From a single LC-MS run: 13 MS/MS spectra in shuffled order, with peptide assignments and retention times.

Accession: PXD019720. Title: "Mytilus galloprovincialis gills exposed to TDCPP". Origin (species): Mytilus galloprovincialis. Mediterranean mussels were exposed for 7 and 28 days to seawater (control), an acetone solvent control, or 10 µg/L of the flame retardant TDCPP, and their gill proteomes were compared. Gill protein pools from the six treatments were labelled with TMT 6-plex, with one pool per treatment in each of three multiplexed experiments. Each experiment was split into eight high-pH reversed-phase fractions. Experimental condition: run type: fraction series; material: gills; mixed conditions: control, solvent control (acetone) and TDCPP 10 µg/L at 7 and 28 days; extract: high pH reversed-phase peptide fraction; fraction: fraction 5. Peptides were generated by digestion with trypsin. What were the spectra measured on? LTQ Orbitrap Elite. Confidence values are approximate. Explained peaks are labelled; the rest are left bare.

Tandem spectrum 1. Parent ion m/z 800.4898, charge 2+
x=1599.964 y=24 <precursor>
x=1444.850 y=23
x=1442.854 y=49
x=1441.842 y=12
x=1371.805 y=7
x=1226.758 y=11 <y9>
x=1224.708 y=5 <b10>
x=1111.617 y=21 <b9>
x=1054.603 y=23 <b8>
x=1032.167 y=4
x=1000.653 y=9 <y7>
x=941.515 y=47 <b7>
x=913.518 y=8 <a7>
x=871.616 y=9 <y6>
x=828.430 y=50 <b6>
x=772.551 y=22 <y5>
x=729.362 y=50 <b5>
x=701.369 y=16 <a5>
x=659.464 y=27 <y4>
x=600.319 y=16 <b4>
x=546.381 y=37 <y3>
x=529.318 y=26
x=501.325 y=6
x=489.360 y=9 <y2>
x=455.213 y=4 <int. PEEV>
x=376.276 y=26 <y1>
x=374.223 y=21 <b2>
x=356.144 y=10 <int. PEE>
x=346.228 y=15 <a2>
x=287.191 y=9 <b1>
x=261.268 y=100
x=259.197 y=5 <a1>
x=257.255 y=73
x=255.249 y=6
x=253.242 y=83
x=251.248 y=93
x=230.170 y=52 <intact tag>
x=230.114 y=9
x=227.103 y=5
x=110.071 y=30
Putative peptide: [+229.1629]-GSPEEVLLGLK[+229.1629]
How sure: confident
Next best: none
RT: 165.9 min

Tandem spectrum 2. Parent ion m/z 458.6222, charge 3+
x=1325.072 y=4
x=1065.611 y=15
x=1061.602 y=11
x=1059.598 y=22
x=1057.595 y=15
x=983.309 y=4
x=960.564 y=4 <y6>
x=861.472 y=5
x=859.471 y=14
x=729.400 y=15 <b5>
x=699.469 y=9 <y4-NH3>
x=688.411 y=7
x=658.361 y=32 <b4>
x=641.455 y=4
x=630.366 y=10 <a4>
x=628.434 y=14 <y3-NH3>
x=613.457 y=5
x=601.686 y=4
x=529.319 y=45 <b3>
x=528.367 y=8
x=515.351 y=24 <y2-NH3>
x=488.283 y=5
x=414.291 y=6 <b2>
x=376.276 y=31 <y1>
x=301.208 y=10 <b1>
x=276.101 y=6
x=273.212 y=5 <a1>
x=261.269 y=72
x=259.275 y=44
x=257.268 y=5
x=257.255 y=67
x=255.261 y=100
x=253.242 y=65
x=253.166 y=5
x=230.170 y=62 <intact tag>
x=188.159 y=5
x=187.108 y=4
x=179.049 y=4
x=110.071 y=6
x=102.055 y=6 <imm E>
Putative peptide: [+229.1629]-AIDEALRK[+229.1629]
How sure: confident
Next best: none
RT: 83.5 min

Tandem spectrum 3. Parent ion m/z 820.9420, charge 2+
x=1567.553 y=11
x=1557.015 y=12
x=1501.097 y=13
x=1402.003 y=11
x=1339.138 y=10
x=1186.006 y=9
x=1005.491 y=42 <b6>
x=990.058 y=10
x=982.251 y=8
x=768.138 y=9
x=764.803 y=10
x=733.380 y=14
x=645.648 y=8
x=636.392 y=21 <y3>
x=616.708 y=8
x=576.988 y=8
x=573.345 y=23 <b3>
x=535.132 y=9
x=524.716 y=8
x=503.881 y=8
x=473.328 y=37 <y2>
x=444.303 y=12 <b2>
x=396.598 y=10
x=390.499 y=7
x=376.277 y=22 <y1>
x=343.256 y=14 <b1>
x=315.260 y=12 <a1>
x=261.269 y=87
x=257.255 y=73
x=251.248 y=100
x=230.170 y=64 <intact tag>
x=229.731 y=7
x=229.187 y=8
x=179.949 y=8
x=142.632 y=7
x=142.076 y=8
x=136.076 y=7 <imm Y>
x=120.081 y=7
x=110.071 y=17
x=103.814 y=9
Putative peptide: [+229.1629]-ITEMWDYPK[+229.1629]
How sure: confident
Next best: none
RT: 155.8 min

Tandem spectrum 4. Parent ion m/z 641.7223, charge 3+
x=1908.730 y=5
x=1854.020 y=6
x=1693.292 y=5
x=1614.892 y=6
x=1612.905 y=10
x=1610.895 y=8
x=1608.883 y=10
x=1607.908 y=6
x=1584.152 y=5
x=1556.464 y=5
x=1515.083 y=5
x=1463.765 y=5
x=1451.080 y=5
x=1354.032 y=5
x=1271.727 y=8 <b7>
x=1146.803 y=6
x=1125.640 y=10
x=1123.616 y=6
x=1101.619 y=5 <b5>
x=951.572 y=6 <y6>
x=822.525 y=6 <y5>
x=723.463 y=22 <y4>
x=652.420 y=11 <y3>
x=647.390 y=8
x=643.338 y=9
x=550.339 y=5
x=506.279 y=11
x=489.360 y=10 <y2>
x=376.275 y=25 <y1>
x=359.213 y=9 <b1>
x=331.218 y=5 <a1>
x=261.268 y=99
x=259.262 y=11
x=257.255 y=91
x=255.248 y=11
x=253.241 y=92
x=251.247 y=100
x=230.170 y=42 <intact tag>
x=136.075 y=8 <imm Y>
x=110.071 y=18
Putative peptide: [+229.1629]-EK[+229.1629]QQEVAYLK[+229.1629]
How sure: confident
Next best: none
RT: 88.3 min

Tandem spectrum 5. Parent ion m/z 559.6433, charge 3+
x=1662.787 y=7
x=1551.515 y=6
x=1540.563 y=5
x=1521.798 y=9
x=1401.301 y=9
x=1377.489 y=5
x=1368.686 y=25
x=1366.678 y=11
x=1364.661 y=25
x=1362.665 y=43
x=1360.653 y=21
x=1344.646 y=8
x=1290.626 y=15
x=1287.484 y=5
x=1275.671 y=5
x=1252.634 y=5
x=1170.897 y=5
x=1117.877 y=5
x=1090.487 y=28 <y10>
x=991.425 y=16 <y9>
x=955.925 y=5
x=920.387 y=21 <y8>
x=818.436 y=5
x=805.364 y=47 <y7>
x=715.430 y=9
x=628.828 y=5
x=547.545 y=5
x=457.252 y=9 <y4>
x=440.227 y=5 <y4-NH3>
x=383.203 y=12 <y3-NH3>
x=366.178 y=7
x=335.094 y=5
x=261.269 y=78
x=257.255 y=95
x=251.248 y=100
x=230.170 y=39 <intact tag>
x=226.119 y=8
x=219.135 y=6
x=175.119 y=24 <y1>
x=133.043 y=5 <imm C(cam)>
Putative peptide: [+229.1629]-K[+229.1629]VADSC[+57.0215]TGPQR
How sure: confident
Next best: none
RT: 37.7 min

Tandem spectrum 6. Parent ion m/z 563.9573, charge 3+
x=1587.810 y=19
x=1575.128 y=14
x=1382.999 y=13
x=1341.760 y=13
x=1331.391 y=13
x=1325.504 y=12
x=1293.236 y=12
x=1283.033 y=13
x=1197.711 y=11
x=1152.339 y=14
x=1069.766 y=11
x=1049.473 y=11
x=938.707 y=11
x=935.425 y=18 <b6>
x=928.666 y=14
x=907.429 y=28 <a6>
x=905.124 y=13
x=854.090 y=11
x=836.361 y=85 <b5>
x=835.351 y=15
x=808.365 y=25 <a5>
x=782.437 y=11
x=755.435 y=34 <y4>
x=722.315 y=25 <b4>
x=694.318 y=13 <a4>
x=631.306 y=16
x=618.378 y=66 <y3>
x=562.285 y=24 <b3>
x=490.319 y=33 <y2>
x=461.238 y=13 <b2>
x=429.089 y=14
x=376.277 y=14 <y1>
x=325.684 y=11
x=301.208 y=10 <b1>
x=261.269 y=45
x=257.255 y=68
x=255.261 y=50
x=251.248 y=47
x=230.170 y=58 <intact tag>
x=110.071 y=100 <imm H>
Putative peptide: [+229.1629]-AC[+57.0215]TC[+57.0215]NVHQNK[+229.1629]
How sure: confident
Next best: none
RT: 29.0 min

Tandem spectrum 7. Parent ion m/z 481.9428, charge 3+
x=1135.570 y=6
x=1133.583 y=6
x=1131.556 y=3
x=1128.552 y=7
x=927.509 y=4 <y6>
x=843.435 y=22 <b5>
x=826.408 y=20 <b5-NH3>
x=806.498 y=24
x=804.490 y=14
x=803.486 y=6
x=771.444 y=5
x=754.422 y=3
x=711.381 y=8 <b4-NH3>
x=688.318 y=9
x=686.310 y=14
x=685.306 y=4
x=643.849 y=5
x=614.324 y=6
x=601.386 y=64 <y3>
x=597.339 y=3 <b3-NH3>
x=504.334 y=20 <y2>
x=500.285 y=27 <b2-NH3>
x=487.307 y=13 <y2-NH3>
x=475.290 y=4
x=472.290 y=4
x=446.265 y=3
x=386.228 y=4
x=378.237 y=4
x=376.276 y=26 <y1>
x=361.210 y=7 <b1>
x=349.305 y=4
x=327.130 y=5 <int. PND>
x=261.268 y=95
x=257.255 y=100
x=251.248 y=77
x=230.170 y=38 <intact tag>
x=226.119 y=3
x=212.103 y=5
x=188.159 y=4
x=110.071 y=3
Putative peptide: [+229.1629]-MRPNDPQK[+229.1629]
How sure: confident
Next best: none
RT: 41.7 min

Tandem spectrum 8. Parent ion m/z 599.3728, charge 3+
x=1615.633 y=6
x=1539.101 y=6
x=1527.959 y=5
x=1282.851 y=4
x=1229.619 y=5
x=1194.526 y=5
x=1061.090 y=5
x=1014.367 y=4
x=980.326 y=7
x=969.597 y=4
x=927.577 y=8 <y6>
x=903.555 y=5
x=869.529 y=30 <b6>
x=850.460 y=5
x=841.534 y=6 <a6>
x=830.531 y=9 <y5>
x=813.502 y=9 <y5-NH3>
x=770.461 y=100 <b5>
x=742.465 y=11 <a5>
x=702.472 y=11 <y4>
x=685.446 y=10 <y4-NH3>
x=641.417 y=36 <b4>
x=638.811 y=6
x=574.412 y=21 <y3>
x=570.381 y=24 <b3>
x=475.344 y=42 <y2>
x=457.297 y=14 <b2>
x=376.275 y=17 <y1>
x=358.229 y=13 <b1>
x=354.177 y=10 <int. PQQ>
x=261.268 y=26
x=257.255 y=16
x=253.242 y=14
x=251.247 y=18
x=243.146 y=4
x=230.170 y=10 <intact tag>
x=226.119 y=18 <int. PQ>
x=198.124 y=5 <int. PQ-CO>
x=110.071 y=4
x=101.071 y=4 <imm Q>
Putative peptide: [+229.1629]-QVLAEVPQQVVK[+229.1629]
How sure: confident
Next best: none
RT: 128.9 min

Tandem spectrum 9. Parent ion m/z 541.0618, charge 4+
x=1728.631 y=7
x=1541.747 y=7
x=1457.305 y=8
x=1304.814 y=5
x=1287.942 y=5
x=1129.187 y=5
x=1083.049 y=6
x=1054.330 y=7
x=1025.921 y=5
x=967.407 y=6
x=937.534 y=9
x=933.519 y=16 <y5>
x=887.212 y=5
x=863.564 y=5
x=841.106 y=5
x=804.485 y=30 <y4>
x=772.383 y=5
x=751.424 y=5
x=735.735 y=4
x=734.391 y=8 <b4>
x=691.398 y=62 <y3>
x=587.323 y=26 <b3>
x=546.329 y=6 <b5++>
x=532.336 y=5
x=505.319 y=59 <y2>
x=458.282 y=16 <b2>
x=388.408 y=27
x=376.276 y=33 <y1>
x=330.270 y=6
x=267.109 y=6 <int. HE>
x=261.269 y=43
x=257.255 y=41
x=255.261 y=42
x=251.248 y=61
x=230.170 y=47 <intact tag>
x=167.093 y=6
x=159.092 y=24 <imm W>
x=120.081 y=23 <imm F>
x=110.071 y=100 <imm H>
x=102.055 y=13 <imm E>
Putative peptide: [+229.1629]-LDEFK[+229.1629]HELWEK[+229.1629]
How sure: confident
Next best: none
RT: 148.5 min

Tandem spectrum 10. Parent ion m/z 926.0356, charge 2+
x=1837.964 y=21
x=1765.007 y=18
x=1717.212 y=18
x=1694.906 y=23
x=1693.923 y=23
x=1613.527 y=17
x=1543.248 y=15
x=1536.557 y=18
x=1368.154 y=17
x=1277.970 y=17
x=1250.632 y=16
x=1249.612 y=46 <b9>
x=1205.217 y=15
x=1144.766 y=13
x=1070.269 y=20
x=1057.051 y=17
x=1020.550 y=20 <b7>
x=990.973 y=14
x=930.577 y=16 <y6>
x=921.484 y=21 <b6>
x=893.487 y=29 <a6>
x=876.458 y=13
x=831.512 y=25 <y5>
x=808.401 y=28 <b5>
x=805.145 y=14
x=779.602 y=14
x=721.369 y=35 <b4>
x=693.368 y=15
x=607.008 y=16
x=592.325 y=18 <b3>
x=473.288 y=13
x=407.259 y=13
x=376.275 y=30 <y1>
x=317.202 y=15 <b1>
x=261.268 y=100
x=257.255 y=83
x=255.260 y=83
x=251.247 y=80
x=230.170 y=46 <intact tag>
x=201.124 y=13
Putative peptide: [+229.1629]-SQFESIVNDLIK[+229.1629]
How sure: confident
Next best: none
RT: 194.7 min

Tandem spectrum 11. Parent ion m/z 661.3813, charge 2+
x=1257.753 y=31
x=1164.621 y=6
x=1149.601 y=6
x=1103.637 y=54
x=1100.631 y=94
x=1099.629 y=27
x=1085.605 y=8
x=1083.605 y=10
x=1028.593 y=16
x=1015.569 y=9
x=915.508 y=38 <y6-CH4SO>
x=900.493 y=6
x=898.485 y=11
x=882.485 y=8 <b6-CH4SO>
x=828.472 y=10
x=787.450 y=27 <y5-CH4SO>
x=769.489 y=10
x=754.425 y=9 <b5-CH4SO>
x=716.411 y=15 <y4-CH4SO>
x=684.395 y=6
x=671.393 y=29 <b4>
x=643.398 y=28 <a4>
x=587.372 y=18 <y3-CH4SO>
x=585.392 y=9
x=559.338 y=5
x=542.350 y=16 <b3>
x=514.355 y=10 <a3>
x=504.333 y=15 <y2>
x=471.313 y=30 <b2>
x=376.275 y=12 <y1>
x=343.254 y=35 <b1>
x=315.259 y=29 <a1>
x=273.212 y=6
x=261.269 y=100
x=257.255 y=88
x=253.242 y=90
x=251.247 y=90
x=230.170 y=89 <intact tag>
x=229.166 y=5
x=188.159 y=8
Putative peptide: [+229.1629]-IQAEM[+15.9949]QK[+229.1629]
How sure: confident
Next best: none
RT: 59.0 min

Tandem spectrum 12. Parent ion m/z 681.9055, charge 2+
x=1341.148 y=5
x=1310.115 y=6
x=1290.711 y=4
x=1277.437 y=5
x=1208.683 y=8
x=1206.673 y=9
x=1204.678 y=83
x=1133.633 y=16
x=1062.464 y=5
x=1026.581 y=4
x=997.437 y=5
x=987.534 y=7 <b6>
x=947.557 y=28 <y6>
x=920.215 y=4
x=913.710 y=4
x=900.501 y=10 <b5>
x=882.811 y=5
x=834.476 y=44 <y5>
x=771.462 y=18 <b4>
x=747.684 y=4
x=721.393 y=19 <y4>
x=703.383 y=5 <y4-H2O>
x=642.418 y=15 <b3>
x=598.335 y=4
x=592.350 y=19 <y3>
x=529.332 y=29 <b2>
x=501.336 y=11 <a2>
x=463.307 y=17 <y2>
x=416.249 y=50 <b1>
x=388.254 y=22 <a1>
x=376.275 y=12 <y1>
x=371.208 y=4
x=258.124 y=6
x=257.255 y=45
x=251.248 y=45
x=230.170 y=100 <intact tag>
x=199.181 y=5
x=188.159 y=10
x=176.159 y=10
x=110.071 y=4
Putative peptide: [+229.1629]-WIIEESK[+229.1629]
How sure: confident
Next best: none
RT: 132.7 min

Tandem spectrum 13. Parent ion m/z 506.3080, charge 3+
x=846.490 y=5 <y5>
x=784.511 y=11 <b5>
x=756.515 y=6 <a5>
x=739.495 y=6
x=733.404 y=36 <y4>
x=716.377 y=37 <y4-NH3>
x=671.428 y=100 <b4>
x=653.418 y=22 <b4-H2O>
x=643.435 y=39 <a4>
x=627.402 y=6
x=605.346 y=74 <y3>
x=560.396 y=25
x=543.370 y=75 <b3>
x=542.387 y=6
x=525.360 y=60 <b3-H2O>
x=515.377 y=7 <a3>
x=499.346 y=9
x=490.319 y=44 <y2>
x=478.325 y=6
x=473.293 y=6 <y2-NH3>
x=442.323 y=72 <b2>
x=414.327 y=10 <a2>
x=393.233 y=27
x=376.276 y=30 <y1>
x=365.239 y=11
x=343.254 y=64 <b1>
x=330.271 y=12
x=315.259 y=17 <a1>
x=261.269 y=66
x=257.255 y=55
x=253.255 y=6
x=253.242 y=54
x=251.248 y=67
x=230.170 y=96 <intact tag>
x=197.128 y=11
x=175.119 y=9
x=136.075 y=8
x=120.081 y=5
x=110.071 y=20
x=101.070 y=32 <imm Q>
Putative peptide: [+229.1629]-LVTQIQDNK[+229.1629]
How sure: confident
Next best: none
RT: 103.7 min